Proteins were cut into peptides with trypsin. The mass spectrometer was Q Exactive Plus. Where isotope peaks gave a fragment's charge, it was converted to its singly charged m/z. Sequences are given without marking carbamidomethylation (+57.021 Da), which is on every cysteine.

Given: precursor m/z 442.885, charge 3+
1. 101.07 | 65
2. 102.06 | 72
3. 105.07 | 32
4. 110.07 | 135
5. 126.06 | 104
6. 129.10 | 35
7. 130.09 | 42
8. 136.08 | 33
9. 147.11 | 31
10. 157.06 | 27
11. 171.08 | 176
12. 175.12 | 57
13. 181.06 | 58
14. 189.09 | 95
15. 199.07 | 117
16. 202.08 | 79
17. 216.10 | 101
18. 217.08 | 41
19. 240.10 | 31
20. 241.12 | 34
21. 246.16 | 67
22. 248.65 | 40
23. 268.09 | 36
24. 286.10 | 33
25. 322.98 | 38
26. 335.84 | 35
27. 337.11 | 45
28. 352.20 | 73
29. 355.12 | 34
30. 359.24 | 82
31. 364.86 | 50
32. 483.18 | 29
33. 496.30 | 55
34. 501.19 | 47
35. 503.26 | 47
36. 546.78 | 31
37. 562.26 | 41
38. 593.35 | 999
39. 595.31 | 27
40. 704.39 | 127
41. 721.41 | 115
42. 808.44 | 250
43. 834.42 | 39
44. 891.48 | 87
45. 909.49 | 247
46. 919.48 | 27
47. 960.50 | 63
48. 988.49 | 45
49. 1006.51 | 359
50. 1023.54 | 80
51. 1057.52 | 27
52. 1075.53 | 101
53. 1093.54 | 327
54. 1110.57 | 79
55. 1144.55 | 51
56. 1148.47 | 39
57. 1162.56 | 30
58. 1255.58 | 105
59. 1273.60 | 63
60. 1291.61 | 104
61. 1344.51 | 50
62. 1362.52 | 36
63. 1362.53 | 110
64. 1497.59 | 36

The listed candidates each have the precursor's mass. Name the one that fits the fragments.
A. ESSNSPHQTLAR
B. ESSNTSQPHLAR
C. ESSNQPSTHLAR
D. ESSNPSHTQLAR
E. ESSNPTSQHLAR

Answer: B

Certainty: very high, 99%
Interpreted peaks:
101.07 immonium Q
102.06 a(1)
110.07 immonium H
175.12 y(1)
189.09 a(2)
199.07 b(2)-H2O
202.08 internal SN
216.10 internal NT
217.08 b(2)
246.16 y(2)
248.65 y(4)++
286.10 b(3)-H2O
359.24 y(3)
496.30 y(4)
501.19 b(5)-H2O
503.26 y(9)-H2O++
546.78 y(10)-H2O++
593.35 y(5)
704.39 y(6)-NH3
721.41 y(6)
808.44 y(7)
891.48 y(8)-H2O
909.49 y(8)
1006.51 y(9)-NH3
1023.54 y(9)
1093.54 y(10)-NH3
1110.57 y(10)